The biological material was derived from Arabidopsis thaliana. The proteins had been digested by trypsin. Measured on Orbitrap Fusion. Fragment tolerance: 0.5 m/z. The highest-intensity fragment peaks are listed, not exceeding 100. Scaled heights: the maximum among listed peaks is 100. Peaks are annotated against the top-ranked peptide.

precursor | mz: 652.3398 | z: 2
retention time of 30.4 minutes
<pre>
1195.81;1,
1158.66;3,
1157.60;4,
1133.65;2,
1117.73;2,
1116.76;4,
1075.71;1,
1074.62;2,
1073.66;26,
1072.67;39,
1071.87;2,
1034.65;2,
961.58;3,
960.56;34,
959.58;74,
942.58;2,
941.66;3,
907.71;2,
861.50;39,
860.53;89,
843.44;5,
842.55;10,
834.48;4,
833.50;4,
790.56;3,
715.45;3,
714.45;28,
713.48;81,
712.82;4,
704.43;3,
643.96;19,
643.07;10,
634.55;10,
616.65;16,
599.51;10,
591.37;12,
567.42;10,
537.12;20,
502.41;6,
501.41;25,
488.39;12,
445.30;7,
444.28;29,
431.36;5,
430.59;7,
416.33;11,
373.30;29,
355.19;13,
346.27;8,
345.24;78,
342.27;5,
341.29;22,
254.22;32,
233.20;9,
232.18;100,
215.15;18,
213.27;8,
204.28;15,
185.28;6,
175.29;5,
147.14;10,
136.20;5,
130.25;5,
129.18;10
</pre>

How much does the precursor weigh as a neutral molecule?
Evaluating 2 × (m/z − 1.00728) gives 1302.665 Da.

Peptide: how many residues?
A total of 11 residues.

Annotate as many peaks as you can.
147.14 = y1, 373.30 = y3, 501.41 = y4, 713.48 = y6, 860.53 = y7, 959.58 = y8, 1072.67 = y9, 537.12 = y9(2+), 232.18 = b2, 345.24 = b3, 444.28 = b4, 591.37 = b5, 1157.60 = b10, 129.18 = y1-H2O, 355.19 = y3-H2O, 842.55 = y7-H2O, 941.66 = y8-H2O, 215.15 = b2-NH3, 204.28 = a2, 416.33 = a4, 445.30 = b4 M+1, 502.41 = y4 M+1, 714.45 = y6 M+1, 861.50 = y7 M+1, 960.56 = y8 M+1, 1073.66 = y9 M+1, 1158.66 = b10 M+1

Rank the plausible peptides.
AC(cam)IVFPDKPEK (confident, 99%)

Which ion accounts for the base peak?
m/z 232.18 is identified as b2, representing the first 2 residues (AC), charge 1+.

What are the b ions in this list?
b2, b3, b4, b5 and b10.

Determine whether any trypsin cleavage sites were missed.
It has none.